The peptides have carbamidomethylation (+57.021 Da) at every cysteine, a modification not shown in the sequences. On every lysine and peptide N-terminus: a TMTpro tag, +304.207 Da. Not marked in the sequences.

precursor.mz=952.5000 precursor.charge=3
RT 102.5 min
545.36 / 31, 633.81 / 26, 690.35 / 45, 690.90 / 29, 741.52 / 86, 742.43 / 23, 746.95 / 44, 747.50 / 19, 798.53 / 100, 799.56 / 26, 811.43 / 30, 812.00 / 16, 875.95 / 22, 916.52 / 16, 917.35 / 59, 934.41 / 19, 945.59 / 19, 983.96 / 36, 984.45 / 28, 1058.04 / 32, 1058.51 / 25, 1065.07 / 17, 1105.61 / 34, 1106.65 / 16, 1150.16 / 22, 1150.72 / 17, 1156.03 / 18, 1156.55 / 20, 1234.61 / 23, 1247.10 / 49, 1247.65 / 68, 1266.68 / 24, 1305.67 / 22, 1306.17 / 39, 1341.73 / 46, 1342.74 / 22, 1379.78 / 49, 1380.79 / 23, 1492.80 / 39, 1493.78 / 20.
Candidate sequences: {"IAEEGAYDLLLEECFGPVTVVAR": "very high"}
Modifications: only the fixed ones; Mass error: +1.2 ppm; Share of listed intensity explained: 59%; Cleavages seen: 11 of 22; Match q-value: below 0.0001; Protein match: 2,5-dioxovalerate dehydrogenase (KY5_1790c, A0A291Q5J3); Neutral mass: 2854.478 Da
What each peak is:
- 545.36: y5
- 633.81: b9++
- 741.52: y7
- 742.43: y7 isotope
- 746.95: b11++
- 747.50: b4
- 798.53: y8
- 799.56: y8 isotope
- 811.43: b12++
- 875.95: b13++
- 945.59: y9
- 1058.04: b16++
- 1105.61: y10
- 1156.55: b18++
- 1234.61: y11
- 1247.10: b20-H2O++
- 1266.68: b9
- 1305.67: b21++
- 1379.78: b10
- 1380.79: b10 isotope
- 1492.80: b11
- 1493.78: b11 isotope

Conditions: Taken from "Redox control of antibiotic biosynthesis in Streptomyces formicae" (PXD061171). This one is from Streptomyces formicae. Sample details: material: whole-cell biomass; medium: SFM agar; time: 5 days growth. Protease used: trypsin. The mass spectrometer used was Orbitrap Eclipse, with CID as the fragmentation method. Low-resolution MS/MS; allow 0.5 m/z on fragment masses.